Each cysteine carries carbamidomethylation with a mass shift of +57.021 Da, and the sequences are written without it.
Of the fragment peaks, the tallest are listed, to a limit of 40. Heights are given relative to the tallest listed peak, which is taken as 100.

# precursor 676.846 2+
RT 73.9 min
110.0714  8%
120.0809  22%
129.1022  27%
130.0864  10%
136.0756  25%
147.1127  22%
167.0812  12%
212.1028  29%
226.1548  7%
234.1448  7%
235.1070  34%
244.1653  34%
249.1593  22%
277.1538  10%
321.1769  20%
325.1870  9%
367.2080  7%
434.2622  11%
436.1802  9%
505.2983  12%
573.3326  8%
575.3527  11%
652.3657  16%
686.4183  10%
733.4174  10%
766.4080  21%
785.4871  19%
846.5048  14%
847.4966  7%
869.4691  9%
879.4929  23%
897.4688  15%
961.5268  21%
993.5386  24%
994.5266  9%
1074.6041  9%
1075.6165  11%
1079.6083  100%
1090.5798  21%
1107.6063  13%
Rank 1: DFPNLNFAISSK
Reliability: 99%
Next best: n/a
Mods: none
Formula: C62H93N15O19
Calculated mass: 1351.6772 Da
Explained intensity: 39%
Bond coverage: 10 of 11
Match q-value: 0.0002
Protein: Protein disulfide-isomerase (LOC409911, A0A7M7TFL1)
Protein positions: 281-292
Taxon: Apis mellifera
Neutral mass: 1351.677 Da
Stretches of unproven order: D1-F2
Peak identities:
110.0714  8% ?
120.0809  22% F immonium
129.1022  27% y1-H2O
130.0864  10% y1-NH3
136.0756  25% ?
147.1127  22% y1
167.0812  12% ?
212.1028  29% ?
226.1548  7% ?
234.1448  7% y2
235.1070  34% a2
244.1653  34% ?
249.1593  22% ?
277.1538  10% ?
321.1769  20% y3
325.1870  9% internal-PNL
367.2080  7% ?
434.2622  11% y4
436.1802  9% ?
505.2983  12% y5
573.3326  8% ?
575.3527  11% ?
652.3657  16% y6
686.4183  10% ?
733.4174  10% ?
766.4080  21% y7
785.4871  19% ?
846.5048  14% ?
847.4966  7% ?
869.4691  9% ?
879.4929  23% y8
897.4688  15% ?
961.5268  21% ?
993.5386  24% y9
994.5266  9% ?
1074.6041  9% ?
1075.6165  11% ?
1079.6083  100% ?
1090.5798  21% y10
1107.6063  13% ?

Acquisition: This sample is of Apis mellifera origin. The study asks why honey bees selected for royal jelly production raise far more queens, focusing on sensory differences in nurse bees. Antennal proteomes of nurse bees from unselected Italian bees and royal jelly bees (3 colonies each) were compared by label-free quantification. Protease for the digest: trypsin. Mass spectrometer used: Q Exactive.